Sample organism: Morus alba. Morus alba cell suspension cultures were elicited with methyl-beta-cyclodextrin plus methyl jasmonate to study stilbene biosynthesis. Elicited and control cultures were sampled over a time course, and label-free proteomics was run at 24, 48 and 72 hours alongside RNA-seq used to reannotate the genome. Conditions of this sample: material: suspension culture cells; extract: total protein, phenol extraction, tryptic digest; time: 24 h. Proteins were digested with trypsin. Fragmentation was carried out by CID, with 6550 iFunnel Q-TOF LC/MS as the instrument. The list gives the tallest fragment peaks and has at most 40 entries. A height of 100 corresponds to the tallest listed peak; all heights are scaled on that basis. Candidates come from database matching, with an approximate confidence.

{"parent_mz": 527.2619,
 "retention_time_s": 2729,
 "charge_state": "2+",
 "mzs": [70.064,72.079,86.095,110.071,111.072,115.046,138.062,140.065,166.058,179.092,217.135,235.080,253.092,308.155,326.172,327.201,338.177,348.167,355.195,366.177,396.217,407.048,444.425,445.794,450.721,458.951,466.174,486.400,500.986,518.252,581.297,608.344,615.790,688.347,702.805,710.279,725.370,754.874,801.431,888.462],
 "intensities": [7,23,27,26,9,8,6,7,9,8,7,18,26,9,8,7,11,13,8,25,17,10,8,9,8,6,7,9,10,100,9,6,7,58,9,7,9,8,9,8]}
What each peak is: y6 at 688.347, y7 +L at 801.431, y8 +S at 888.462, b1 +(+27.99)-H at 166.058, b2 +S at 253.092, b3 +L at 366.177, b2-H2O at 235.080, b3-H2O at 348.167, a3 at 338.177, precursor-H2O 2+ at 518.252, LPD internal at 326.172, immonium P at 70.064, immonium L/I at 86.095, immonium H at 110.071
Proposed sequence: (+27.99)-HSLPDGLMR (35%)